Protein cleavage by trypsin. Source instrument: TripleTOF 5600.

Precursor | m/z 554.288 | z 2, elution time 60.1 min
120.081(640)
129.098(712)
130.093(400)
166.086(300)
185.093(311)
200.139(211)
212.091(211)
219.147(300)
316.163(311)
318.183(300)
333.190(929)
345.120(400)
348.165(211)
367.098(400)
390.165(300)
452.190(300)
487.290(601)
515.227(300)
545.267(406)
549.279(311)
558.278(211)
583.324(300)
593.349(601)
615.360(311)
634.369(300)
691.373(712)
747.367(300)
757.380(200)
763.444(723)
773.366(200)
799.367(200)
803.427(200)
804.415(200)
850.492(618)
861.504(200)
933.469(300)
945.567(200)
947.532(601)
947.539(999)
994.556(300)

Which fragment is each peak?
333.19 [y2], 593.35 [y4], 763.44 [y6], 850.49 [y7], 947.53 [y8], 345.12 [b3], 515.23 [b5], 316.16 [y2-NH3], 757.38 [b7-H2O], 318.18 [int(GLF)], 120.08 [imm. F]

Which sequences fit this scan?
C(cam)PSGLFLWK
Conf.: 0.99

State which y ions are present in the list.
y2, y4, y6, y7 and y8.

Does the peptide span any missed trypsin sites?
Zero missed sites.

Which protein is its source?
Macrophage-capping protein (A0A8C1XWS7), residues 606 to 614 (shared; other genes: 21).

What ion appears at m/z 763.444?
Peak at m/z 763.444, assigned y6: the last 6 residues (GLFLWK), charge 1+.